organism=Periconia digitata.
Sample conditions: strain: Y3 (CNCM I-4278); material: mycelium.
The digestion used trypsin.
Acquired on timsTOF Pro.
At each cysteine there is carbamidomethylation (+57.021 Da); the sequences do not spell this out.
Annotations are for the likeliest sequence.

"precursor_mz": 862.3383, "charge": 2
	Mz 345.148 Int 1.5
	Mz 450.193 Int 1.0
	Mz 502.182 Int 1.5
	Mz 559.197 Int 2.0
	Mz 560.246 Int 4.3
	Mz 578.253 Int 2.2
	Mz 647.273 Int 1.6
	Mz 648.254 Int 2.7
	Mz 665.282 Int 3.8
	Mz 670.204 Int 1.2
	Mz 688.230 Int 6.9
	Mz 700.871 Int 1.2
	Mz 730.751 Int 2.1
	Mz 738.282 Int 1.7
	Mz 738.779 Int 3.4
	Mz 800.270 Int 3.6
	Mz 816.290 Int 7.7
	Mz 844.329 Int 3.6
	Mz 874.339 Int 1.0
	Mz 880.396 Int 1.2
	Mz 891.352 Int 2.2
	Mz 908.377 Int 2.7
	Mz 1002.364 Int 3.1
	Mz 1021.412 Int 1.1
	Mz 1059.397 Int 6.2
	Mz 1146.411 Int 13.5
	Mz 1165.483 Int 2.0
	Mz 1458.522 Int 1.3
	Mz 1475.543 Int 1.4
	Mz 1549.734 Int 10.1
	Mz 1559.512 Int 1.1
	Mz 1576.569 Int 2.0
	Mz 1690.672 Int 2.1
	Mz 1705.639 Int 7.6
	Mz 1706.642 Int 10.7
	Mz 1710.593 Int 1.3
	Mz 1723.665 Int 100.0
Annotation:
345.148 → b3-18
450.193 → b4
559.197 → y5
560.246 → b5-18
578.253 → b5
647.273 → b6-18
648.254 → b6-17
665.282 → b6
688.230 → y6
738.282 → y13(2+)
816.290 → y7
891.352 → b8-17
908.377 → b8
1002.364 → y8
1059.397 → y9
1146.411 → y10
1165.483 → b10
1458.522 → y13-17
1475.543 → y13
1576.569 → y14
1723.665 → parent
Hits:
#1 FTNSQSGWQEGGCHE | near certain, 99%
Modifications: only the fixed ones
Chemical formula: C71H98N22O27S
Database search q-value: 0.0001
From protein: Copper transport protein (PDIGIT_LOCUS5638, A0A9W4UD99)
Protein positions: 182-196
Order not shown by the fragments: N3-S4, G11-E15